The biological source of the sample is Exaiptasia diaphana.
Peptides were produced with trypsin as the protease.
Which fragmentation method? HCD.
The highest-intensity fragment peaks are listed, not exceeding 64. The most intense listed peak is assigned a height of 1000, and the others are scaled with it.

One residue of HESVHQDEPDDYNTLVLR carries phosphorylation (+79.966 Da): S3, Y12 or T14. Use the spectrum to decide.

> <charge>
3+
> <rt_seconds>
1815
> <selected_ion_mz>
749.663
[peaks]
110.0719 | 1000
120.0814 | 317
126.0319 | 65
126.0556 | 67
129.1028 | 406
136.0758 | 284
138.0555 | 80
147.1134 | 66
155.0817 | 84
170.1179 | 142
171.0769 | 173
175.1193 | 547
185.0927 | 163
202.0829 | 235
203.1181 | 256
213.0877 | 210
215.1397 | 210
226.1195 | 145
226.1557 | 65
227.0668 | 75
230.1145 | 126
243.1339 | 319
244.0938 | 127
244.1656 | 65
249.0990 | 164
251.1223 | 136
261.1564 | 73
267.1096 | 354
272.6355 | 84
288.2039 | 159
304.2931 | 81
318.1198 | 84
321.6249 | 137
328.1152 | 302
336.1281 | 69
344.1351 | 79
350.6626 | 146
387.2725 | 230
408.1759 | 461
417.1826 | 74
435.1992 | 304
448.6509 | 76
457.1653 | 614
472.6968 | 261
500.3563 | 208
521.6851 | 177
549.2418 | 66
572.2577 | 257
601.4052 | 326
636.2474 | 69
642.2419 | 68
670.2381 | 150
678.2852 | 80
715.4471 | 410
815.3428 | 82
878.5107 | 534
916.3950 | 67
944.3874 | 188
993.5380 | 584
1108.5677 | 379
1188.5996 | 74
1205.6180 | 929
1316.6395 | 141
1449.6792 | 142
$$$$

So it is S3: HES[+79.9663]VHQDEPDDYNTLVLR. b7++ at 457.1653, y8 at 993.5380 and y10 at 1205.6180 can be matched with the modification on S3, but not with it on Y12. Looking at b7++ at 457.1653, y8 at 993.5380 and y10 at 1205.6180, the match is with S3, not with T14.

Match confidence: 99%
Annotated peaks: immonium H at 110.0719, immonium Y at 136.0758, y1 at 175.1193, internal PD-CO at 185.0927, internal PD at 213.0877, internal TL at 215.1397, internal QD at 244.0938, b2-H2O at 249.0990, b2 at 267.1096, y2 at 288.2039, internal PDD at 328.1152, b3-H3PO4 at 336.1281, b6-H3PO4++ at 350.6626, y3 at 387.2725, b7-H3PO4++ at 408.1759, b4-H3PO4 at 435.1992, b7-NH3++ at 448.6509, b7++ at 457.1653, b8-H3PO4++ at 472.6968, y4 at 500.3563, b8++ at 521.6851, b5-H3PO4 at 572.2577, y5 at 601.4052, b11-H3PO4++ at 636.2474, a5 at 642.2419, b5 at 670.2381, y6 at 715.4471, b7-H3PO4 at 815.3428, y7 at 878.5107, b8-H3PO4 at 944.3874, y8 at 993.5380, y9 at 1108.5677, y10-NH3 at 1188.5996, y10 at 1205.6180, y11-H2O at 1316.6395, y12 at 1449.6792